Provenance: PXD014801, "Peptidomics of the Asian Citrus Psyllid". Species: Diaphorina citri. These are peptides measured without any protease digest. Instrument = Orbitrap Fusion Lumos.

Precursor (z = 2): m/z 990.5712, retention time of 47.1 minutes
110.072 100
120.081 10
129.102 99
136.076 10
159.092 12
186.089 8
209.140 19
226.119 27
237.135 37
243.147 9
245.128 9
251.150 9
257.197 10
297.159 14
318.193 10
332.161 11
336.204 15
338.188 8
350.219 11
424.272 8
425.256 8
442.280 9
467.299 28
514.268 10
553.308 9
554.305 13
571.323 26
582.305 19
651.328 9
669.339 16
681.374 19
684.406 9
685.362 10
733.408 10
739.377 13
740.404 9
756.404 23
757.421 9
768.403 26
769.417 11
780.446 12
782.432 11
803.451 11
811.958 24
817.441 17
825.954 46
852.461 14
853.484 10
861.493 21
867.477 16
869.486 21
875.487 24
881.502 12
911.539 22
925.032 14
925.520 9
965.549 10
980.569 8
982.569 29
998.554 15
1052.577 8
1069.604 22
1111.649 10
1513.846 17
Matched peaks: Imm-H = 110.072; Imm-F = 120.081; b2 = 186.089; int HV-CO = 209.140; int HV = 237.135; int NK = 243.147; int PF = 245.128; int LH = 251.150; int KK = 257.197; b3-NH3 = 297.159; int SPF = 332.161; int HVV = 336.204; int LHV = 350.219; b4-H2O = 424.272; b4-NH3 = 425.256; b4 = 442.280; y4 = 467.299; b5-H2O = 553.308; b5 = 571.323; int PFSLH = 582.305; int PFSLHV = 681.374; b6 = 685.362; b7-NH3 = 739.377; b7 = 756.404; b14²⁺ = 757.421; b15-NH3²⁺ = 817.441; b15²⁺ = 825.954; b8-NH3 = 852.461; b8 = 869.486; b16²⁺ = 875.487; y8 = 911.539; b17²⁺ = 925.032; b9-NH3 = 965.549; y9-H2O = 980.569; b9 = 982.569; y9 = 998.554; b10-NH3 = 1052.577; b10 = 1069.604; y10 = 1111.649; b14 = 1513.846
Plausible peptides:
1. ANKKENAIISPFSLHVVL - near certain
Precursor error: +3.8 ppm
Explained intensity: 64%
Bond coverage: 12 of 17
Protein's organism: Diaphorina citri